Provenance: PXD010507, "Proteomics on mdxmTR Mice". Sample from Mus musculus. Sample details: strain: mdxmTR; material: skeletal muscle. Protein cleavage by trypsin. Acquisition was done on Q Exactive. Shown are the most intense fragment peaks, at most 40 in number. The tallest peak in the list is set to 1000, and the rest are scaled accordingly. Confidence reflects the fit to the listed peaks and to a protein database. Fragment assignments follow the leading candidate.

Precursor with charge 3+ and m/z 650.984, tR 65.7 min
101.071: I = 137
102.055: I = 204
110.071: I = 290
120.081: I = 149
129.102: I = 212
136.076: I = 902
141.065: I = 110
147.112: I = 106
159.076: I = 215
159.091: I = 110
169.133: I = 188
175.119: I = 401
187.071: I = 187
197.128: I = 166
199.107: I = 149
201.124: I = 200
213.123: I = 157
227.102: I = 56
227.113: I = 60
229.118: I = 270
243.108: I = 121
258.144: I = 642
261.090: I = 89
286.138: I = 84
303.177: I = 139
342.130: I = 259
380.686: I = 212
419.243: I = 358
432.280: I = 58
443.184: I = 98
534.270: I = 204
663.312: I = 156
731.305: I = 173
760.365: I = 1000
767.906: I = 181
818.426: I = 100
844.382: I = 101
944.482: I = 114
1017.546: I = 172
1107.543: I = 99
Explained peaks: 760.365: y6 | 136.076: Y immonium | 175.119: y1 | 419.243: y3 | 229.118: b2 | 342.130: int(PED) | 380.686: y6 2+ | 102.055: E immonium | 534.270: y4 | 201.124: a2 | 731.305: b6 | 663.312: y5 | 199.107: int(PE-CO) | 101.071: Q immonium | 243.108: int(NQ) | 944.482: y8 | 844.382: b7 | 1107.543: y9 | 261.090: int(EM) | 227.102: int(PE)
Top hit: VEMENQIYAIPEDIMR [almost certain, 99%]
Calculated mass: 1949.9227 Da
Intensity explained: 60%
Bonds covered: 9 of 15
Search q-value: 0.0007
Protein's organism: Mus musculus
Residues whose order the peaks leave open: V1-E2, M3-Q6, A9-I10, I14-M15